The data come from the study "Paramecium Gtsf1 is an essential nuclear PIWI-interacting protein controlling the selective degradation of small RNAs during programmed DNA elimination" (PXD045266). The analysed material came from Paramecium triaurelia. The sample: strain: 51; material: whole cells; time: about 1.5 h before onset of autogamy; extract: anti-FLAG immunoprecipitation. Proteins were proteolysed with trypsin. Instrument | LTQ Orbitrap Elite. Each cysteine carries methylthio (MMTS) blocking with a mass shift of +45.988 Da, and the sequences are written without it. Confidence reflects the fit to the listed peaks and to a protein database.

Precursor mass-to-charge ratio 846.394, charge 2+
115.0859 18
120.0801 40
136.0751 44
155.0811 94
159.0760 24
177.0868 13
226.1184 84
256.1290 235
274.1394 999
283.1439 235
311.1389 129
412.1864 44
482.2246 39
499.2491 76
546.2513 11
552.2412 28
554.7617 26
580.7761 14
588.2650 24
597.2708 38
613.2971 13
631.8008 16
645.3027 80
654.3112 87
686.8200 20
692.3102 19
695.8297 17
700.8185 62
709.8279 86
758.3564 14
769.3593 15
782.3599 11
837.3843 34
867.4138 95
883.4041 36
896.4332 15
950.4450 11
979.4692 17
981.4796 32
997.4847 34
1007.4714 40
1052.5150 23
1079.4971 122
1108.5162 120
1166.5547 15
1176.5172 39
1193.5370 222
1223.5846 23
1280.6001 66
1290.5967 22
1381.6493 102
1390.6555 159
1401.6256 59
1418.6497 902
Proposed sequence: FYTGGNARPDNPQPGT
Assignment confidence: 0.99
PTMs: none | Molecular formula: C73H106N22O25 | Calculated monoisotopic mass: 1690.7699 Da | Matched intensity: 88% | Bonds covered: 12 of 15 | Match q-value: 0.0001 | Cleavage: one end was not made by the enzyme | Order not fixed by the main ion series: F1-Y2, P9-D10, G15-T16
Peak annotations: immonium F 120.0801, immonium Y 136.0751, int(PG) 155.0811, y2-H2O 159.0760, y2 177.0868, int(PQ) 226.1184, y3-H2O 256.1290, y3 274.1394, a2 283.1439, b2 311.1389, b3 412.1864, y5-NH3 482.2246, y5 499.2491, int(PDNPQ) 552.2412, b11-H2O(2+) 588.2650, b11(2+) 597.2708, y6 613.2971, y13-H2O(2+) 631.8008, b13-H2O(2+) 700.8185, b13(2+) 709.8279, b14(2+) 758.3564, precursor-H2O(2+) 837.3843, b8 867.4138, y9 981.4796, y10 1052.5150, b10 1079.4971, y11 1166.5547, b11-NH3 1176.5172, b11 1193.5370, y12 1223.5846, y13 1280.6001, b12 1290.5967, y14 1381.6493, a13 1390.6555, b13-NH3 1401.6256, b13 1418.6497